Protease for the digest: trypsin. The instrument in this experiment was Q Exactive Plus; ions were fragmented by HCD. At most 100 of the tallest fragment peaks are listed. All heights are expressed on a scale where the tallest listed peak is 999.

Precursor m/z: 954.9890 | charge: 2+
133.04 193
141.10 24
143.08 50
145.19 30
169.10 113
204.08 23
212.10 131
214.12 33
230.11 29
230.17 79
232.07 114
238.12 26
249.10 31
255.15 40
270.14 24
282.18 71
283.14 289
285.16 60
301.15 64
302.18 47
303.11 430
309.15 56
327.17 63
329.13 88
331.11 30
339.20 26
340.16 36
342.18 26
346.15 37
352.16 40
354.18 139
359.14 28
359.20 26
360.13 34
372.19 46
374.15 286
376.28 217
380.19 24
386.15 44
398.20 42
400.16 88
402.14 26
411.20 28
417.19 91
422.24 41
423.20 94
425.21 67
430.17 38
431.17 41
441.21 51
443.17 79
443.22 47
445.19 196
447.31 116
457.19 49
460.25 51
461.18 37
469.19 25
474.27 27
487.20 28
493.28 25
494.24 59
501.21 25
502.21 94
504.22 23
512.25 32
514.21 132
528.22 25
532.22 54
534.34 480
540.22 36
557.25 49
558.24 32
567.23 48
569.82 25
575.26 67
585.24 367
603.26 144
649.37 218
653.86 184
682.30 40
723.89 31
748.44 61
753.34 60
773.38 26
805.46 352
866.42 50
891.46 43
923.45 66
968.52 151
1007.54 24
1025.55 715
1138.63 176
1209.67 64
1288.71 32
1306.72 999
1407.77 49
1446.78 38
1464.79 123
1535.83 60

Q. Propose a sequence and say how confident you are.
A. AAC(+57.02)AAGTPAIGYGVDSAK(+229.16) (very high)

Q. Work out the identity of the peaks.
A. 376.28 [y_1] | 447.31 [y_2] | 534.34 [y_3] | 649.37 [y_4] | 748.44 [y_5] | 805.46 [y_6] | 968.52 [y_7] | 1025.55 [y_8] | 1138.63 [y_9] | 569.82 [y_9^2] | 1209.67 [y_10] | 1306.72 [y_11] | 653.86 [y_11^2] | 1407.77 [y_12] | 1464.79 [y_13] | 1535.83 [y_14] | 143.08 [b_2] | 303.11 [b_3] | 374.15 [b_4] | 445.19 [b_5] | 502.21 [b_6] | 603.26 [b_7] | 1007.54 [y_8-18] | 1288.71 [y_11-18] | 1446.78 [y_13-18] | 723.89 [y_13-18^2] | 585.24 [b_7-18] | 682.30 [b_8-18] | 753.34 [b_9-18] | 866.42 [b_10-18] | 346.15 [a_4] | 417.19 [a_5] | 575.26 [a_7] | 141.10 [int(PA-28)] | 169.10 [int(PA)] | 204.08 [int(AC(+57.02)-28)] | 212.10 [int(AGT-18)] | 230.11 [int(AGT)] | 232.07 [int(AC(+57.02))] | 270.14 [int(TPA)] | 282.18 [int(PAI)] | 301.15 [int(AAGT)] | 327.17 [int(AGTP)] | 339.20 [int(PAIG)] | 360.13 [int(C(+57.02)AAG)] | 133.04 [immonium C(cam)] | 230.17 [tag ion]